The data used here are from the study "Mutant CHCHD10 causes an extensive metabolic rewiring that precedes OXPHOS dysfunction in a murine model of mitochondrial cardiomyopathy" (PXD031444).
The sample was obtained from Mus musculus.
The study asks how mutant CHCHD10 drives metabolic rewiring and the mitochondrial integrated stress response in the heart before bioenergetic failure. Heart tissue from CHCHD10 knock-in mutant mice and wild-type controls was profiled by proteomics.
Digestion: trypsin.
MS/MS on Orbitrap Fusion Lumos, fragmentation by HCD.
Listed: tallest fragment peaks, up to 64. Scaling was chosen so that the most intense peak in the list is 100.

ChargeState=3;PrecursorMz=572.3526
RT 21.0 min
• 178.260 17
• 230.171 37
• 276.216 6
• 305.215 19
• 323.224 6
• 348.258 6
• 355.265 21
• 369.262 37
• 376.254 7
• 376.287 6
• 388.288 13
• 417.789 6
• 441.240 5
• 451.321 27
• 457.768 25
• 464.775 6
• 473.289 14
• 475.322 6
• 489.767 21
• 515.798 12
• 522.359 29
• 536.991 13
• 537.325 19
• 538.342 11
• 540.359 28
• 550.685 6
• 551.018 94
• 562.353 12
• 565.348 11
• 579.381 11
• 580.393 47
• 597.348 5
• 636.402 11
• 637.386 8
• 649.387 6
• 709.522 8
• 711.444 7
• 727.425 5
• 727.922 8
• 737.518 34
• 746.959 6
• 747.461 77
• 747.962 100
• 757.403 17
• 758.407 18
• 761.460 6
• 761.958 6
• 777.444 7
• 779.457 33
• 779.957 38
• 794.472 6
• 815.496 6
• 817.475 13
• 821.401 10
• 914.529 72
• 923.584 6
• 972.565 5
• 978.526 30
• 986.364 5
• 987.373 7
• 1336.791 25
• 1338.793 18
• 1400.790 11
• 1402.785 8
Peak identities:
- 451.32: y1 +K(+304.21)
- 522.36: y2 +A
- 637.39: y3 +D
- 441.24: y5++ +PM(+15.99)
- 978.53: y6 +P
- 489.77: y6++
- 737.52: b1 +(+304.21)-K(+304.21)
- 369.26: b1++
- 417.79: b2++ +P
- 597.35: b5++ +PM(+15.99)D
- 817.48: y5-CH4SO
- 914.53: y6-CH4SO
- 457.77: y6-CH4SO++
- 709.52: a1
- 551.02: precursor-CH4SO+++
- 305.22: tag ion
Peptide call: (+304.21)-K(+304.21)PPM(+15.99)DAK(+304.21) - 99%
PTMs: a TMTpro tag on the N-terminus, a TMTpro tag on K1, oxidation on M4 and a TMTpro tag on K7; Chemical formula: C58[13C]21H134N12[15N]6O20S; Share of listed intensity explained: 36%; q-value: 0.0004; Observed mass: 1714.036 Da